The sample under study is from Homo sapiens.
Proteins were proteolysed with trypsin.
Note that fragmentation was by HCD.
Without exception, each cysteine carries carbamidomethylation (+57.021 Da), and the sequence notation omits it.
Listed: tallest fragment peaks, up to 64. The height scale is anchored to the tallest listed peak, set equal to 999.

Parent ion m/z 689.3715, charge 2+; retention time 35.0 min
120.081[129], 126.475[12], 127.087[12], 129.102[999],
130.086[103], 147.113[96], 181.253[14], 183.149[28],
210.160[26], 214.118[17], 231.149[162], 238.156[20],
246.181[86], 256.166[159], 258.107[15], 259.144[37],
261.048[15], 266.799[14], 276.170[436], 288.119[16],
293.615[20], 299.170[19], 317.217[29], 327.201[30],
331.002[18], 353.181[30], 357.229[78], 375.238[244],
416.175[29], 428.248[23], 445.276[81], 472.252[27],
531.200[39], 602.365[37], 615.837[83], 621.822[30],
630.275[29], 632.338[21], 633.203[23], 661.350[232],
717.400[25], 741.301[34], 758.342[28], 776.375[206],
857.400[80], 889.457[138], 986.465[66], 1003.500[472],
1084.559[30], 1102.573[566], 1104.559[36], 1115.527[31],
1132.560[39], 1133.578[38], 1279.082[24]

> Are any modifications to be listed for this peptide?
Negative.

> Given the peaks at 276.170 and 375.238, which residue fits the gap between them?
Between the peaks lies a gap of 99.068, matching valine (V), for which the residue mass is 99.068.

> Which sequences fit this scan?
* FKVNLDSEQAVK (99%)

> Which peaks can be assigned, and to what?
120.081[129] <imm(F)>, 126.475[12] <unassigned>, 127.087[12] <unassigned>, 129.102[999] <y1-H2O>,
130.086[103] <y1-NH3>, 147.113[96] <y1>, 181.253[14] <unassigned>, 183.149[28] <unassigned>,
210.160[26] <unassigned>, 214.118[17] <internal VN>, 231.149[162] <unassigned>, 238.156[20] <unassigned>,
246.181[86] <y2>, 256.166[159] <unassigned>, 258.107[15] <internal EQ>, 259.144[37] <b2-NH3>,
261.048[15] <unassigned>, 266.799[14] <unassigned>, 276.170[436] <b2>, 288.119[16] <unassigned>,
293.615[20] <unassigned>, 299.170[19] <internal QAV>, 317.217[29] <y3>, 327.201[30] <internal VNL>,
331.002[18] <unassigned>, 353.181[30] <unassigned>, 357.229[78] <b3-H2O>, 375.238[244] <b3>,
416.175[29] <internal SEQA>, 428.248[23] <y4-NH3>, 445.276[81] <y4>, 472.252[27] <b4-NH3>,
531.200[39] <unassigned>, 602.365[37] <b5>, 615.837[83] <y11^2>, 621.822[30] <unassigned>,
630.275[29] <unassigned>, 632.338[21] <unassigned>, 633.203[23] <unassigned>, 661.350[232] <y6>,
717.400[25] <unassigned>, 741.301[34] <unassigned>, 758.342[28] <unassigned>, 776.375[206] <y7>,
857.400[80] <unassigned>, 889.457[138] <y8>, 986.465[66] <unassigned>, 1003.500[472] <y9>,
1084.559[30] <y10-H2O>, 1102.573[566] <y10>, 1104.559[36] <a10>, 1115.527[31] <b10-NH3>,
1132.560[39] <b10>, 1133.578[38] <unassigned>, 1279.082[24] <unassigned>

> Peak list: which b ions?
b2, b3, b5 and b10.